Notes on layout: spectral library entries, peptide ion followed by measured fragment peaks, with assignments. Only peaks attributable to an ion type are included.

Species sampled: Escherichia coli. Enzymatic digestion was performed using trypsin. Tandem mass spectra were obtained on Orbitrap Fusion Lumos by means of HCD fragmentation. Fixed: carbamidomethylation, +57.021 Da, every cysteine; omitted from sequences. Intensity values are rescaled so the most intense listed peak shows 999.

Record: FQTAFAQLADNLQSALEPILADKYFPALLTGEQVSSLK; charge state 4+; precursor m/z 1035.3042
169.097/78 = int PA
183.149/80 = int PI-CO
211.144/117 = int PI
276.135/194 = b2
282.182/95 = int PAL
324.229/106 = int PIL
347.230/283 = y3
395.266/62 = int PILA
401.204/58 = int SALE
430.209/75 = b4-H2O
434.262/199 = y4
448.221/67 = b4
510.293/59 = int PILAD
531.296/62 = y10^2+
533.330/84 = y5
595.289/110 = b5
661.389/138 = y6
666.326/96 = b6
671.884/234 = y13^2+
745.419/56 = y14^2+
764.098/61 = y21^3+
790.432/178 = y7
794.386/140 = b7
847.454/999 = y8
889.457/65 = b8-H2O
907.470/278 = b8
930.494/55 = y9-H2O
948.503/987 = y9
978.508/138 = b9
984.030/79 = y18^2+
1030.799/155 = precursor-H2O^4+
1031.050/282 = precursor-NH3^4+
1031.300/483 = precursor-NH3^4+ isotope
1040.573/65 = y19^2+
1061.586/396 = y10
1093.533/85 = b10
1137.137/92 = y21-NH3^2+
1145.641/972 = y21^2+
1174.669/123 = y11
1201.157/74 = y22-H2O^2+
1207.576/87 = b11
1210.163/267 = y22^2+
1266.704/226 = y23^2+
1302.223/110 = y24^2+
1320.659/133 = b12
1325.185/101 = b24^2+
1342.762/445 = y13
1345.737/245 = y25^2+
1398.717/228 = b25^2+
1401.259/73 = y26-NH3^2+
1409.765/124 = y26^2+
1448.722/69 = b13
1482.763/120 = b27^2+
1489.827/125 = y14
1539.309/104 = b28^2+
1652.892/83 = y15
1848.914/88 = b17
Reliability: 99%

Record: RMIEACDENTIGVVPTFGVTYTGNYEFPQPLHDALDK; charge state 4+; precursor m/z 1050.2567
401.234/23 = b3
446.262/21 = y4
502.267/30 = int PTFGV
530.277/28 = b4
560.233/20 = b9^2+
601.314/20 = b5
601.752/175 = b10-H2O^2+
610.757/289 = b10^2+
658.294/133 = b11-H2O^2+
667.299/66 = b11^2+
686.805/39 = b12-H2O^2+
695.810/180 = b12^2+
698.349/25 = y6
736.340/45 = b13-H2O^2+
745.345/192 = b13^2+
761.346/29 = b6
785.875/30 = b14-H2O^2+
786.371/33 = b14-NH3^2+
794.879/215 = b14^2+
870.757/158 = y23^3+
876.373/40 = b7
903.781/34 = y24^3+
904.115/68 = y24^3+ isotope
908.486/69 = y8
978.465/66 = y35^4+
993.506/21 = y27^3+
1004.480/20 = y17^2+
1004.978/31 = y17^2+ isotope
1005.415/61 = b8
1046.001/66 = precursor-NH3^4+
1046.256/107 = precursor-NH3^4+ isotope
1046.506/130 = precursor-NH3^4+ 2nd isotope
1055.002/48 = y18^2+
1104.537/28 = y19^2+
1119.458/54 = b9
1133.047/81 = y20^2+
1133.599/73 = y10
1202.497/84 = b10-H2O
1206.582/48 = y21^2+
1220.507/121 = b10
1248.590/19 = y22-NH3^2+
1280.669/39 = y11
1296.627/37 = y23-H2O^2+
1297.127/79 = y23-NH3^2+
1305.633/999 = y23^2+
1333.592/50 = b11
1355.167/148 = y24^2+
1390.613/87 = b12
1404.702/63 = y25^2+
1433.213/285 = y26^2+
1489.680/57 = b13
1489.759/25 = y27^2+
1490.255/70 = y27^2+ isotope
1560.756/21 = a14
1571.735/20 = b14-NH3
1588.750/122 = b14
1743.836/24 = y15
1844.883/27 = y16
Reliability: 99%

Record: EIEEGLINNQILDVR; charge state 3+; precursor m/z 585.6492
175.119/89 = y1
215.140/232 = a2
225.124/159 = b2-H2O
228.135/59 = int IN
229.094/64 = int NN
241.082/77 = int EE-H2O
243.109/55 = int NQ
243.135/131 = b2
259.093/122 = int EE
274.188/637 = y2
284.198/47 = int GLI
298.104/49 = int EEG-H2O
300.156/33 = int EGL
308.196/45 = y5^2+
316.115/73 = int EEG
342.178/36 = int INN
354.167/162 = b3-H2O
357.153/73 = int NNQ
363.220/43 = y6-H2O^2+
372.178/59 = b3
389.216/270 = y3
429.199/51 = int IEEG
429.247/54 = y7^2+
470.237/79 = int INNQ
477.756/75 = y8-NH3^2+
483.210/63 = b4-H2O
486.269/94 = y8^2+
502.300/999 = y4
534.298/75 = y9-NH3^2+
540.232/192 = b5-H2O
542.811/135 = y9^2+
558.242/90 = b5
579.646/47 = precursor-H2O^3+
579.975/74 = precursor-NH3^3+
599.353/26 = y10^2+
615.384/718 = y5
619.351/72 = y11-NH3^2+
627.864/74 = y11^2+
643.332/78 = a6
653.316/163 = b6-H2O
671.327/339 = b6
683.873/52 = y12-NH3^2+
692.386/54 = y12^2+
726.417/40 = y6-NH3
743.444/207 = y6
748.392/68 = y13-NH3^2+
756.907/74 = y13^2+
766.401/71 = b7-H2O
784.411/164 = b7
840.460/54 = y7-NH3
857.487/165 = y7
898.453/55 = b8
954.503/97 = y8-NH3
971.530/221 = y8
994.490/31 = b9-H2O
1012.499/28 = b9
1067.589/33 = y9-NH3
1084.614/44 = y9
1122.546/50 = b10-H2O
1123.534/44 = b10-NH3
1140.556/157 = b10
Reliability: 99%

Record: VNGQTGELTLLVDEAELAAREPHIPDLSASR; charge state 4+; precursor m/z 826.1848
175.119/20 = y1
186.088/35 = int GQ
197.092/43 = b2-NH3
214.119/152 = b2
235.120/38 = int PH
271.141/80 = b3
288.120/22 = int TGE
300.131/44 = int NGQ
300.156/21 = int GEL
373.197/36 = y7^2+
381.189/29 = b4-H2O
382.173/52 = b4-NH3
399.200/40 = b4
482.238/30 = b5-H2O
483.220/23 = b5-NH3
484.242/20 = int PDLSA
500.248/20 = b5
533.306/65 = y5
546.795/129 = y10^2+
724.886/29 = y13^2+
745.387/362 = y7
760.406/70 = y14^2+
763.736/35 = y21^3+
801.425/32 = y22^3+
816.948/79 = y15^2+
821.681/384 = precursor-H2O^4+
821.931/907 = precursor-NH3^4+
822.181/999 = precursor-NH3^4+ isotope
835.112/102 = y23^3+
853.118/24 = b24^3+
858.469/26 = y8
872.807/100 = y24^3+
881.468/49 = y16^2+
915.820/40 = y25^3+
916.155/82 = y25^3+ isotope
934.829/203 = y26^3+
968.512/280 = y27^3+
981.508/70 = y18^2+
1011.197/38 = y28^3+
1030.205/260 = y29^3+
1039.022/212 = y19^2+
1088.556/250 = y20^2+
1105.567/24 = b21^2+
1145.099/202 = y21^2+
1201.640/122 = y22^2+
1252.166/133 = y23^2+
1308.708/54 = y24^2+
1401.740/32 = y26^2+
Reliability: 99%